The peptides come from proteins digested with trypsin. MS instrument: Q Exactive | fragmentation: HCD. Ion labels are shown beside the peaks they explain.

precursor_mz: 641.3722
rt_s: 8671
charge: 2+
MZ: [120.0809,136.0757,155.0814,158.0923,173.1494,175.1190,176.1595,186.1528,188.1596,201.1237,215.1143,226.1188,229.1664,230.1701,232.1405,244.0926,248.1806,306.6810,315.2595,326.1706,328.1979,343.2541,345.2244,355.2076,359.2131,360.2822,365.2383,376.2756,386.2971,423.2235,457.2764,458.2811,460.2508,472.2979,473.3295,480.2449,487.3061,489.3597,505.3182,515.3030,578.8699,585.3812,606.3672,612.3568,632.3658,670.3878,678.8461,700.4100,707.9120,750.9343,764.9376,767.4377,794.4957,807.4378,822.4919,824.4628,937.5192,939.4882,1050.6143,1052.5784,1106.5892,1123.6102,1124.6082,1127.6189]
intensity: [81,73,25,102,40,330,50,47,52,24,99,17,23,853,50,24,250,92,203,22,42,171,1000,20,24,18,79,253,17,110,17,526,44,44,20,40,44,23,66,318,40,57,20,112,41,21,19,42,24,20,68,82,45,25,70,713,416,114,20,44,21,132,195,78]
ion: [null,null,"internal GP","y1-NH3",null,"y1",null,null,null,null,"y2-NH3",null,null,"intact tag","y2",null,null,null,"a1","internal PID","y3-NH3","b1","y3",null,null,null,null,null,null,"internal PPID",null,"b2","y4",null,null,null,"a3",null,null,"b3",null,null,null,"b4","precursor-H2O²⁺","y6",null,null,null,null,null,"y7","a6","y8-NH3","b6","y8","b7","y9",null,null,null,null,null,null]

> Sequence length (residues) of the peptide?
Residues: 10.

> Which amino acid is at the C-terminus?
R, arginine.

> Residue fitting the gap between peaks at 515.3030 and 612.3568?
Delta = 97.0538; match: proline (P) (residue mass 97.0528).

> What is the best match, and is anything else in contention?
[TMT6plex]-IDGPPIDIGR
Confidence in the match: confident, 99%
Other possibilities: nothing close

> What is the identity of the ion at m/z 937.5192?
Peak at m/z 937.5192, assigned b7: the first 7 residues (IDGPPID), charge 1+.

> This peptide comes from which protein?
Cation-independent mannose-6-phosphate receptor (IGF2R, P11717), residues 1717 to 1726.

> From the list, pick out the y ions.
y1, y2, y3, y4, y6, y7, y8 and y9.